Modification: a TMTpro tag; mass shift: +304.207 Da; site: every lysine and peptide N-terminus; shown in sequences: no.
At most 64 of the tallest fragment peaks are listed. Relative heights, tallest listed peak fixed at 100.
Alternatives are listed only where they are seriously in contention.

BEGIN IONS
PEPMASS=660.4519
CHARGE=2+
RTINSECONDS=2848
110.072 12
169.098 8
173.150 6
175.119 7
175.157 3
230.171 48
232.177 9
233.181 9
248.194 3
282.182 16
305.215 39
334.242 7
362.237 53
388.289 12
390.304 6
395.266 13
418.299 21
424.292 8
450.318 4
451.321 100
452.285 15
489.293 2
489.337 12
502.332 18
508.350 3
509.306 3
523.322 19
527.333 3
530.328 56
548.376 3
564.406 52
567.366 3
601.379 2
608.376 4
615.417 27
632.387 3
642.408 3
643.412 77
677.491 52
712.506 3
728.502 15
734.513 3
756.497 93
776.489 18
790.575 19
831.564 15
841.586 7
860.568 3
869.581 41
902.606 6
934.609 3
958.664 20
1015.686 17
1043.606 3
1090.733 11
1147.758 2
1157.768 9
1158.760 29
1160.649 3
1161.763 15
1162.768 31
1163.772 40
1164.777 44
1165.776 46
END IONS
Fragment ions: 451.321 is y1 | 564.406 is y2 | 677.491 is y3 | 790.575 is y4 | 958.664 is y6 | 362.237 is b1 | 530.328 is b3 | 643.412 is b4 | 756.497 is b5 | 869.581 is b6 | 334.242 is a1 | 502.332 is a3 | 615.417 is a4 | 728.502 is a5 | 841.586 is a6 | 169.098 is int(PA) | 282.182 is int(PAL) | 395.266 is int(PALL) | 508.350 is int(PALLI) | 305.215 is whole tag
Call: GPALLIK (90%)
Elemental formula: C50[13C]14H112N10[15N]4O14
Calculated monoisotopic mass: 1318.8834 Da
Backbone bonds with an ion: 5 of 6
Protein: Sterile alpha motif domain-containing protein 9-like (Samd9l, Q69Z37)
Species: Mus musculus
Observed mass: 1318.889 Da

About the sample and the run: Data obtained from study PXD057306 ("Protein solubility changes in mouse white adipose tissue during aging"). Biological source: Mus musculus. The sample: run type: fraction series; material: white adipose tissue; fraction: basic pH reverse phase fraction 40. Proteins were digested with trypsin. The mass spectrometer used was Q Exactive HF, with HCD as the fragmentation method.